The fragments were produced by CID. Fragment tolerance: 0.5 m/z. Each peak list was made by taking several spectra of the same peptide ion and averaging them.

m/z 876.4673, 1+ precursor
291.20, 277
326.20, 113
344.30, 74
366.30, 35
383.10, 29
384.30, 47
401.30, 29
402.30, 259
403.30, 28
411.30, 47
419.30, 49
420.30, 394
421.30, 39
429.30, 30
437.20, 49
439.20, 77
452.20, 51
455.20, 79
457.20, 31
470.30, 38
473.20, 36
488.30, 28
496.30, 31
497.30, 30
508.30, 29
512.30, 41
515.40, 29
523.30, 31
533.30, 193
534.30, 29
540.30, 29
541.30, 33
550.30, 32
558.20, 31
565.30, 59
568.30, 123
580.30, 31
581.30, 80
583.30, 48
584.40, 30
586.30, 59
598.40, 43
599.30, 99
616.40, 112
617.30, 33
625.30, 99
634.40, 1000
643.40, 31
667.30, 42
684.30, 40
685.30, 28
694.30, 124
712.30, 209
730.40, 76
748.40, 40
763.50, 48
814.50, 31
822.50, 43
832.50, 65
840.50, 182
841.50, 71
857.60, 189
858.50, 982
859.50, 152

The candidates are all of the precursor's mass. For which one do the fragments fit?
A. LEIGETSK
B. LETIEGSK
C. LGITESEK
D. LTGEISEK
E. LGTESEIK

Pick B, LETIEGSK. b and y ions matched in the spectrum: 4 for A, 10 for B, 2 for C, 3 for D and 5 for E.

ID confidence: 0.99
Assigned peaks:
m/z 291.20: y3
m/z 402.30: y4-H2O
m/z 403.30: y4-H2O isotope
m/z 420.30: y4
m/z 421.30: y4 isotope
m/z 533.30: y5
m/z 534.30: y5 isotope
m/z 568.30: b5-H2O
m/z 616.40: y6-H2O
m/z 617.30: y6-H2O isotope
m/z 625.30: b6-H2O
m/z 634.40: y6
m/z 712.30: b7-H2O
m/z 858.50: precursor-H2O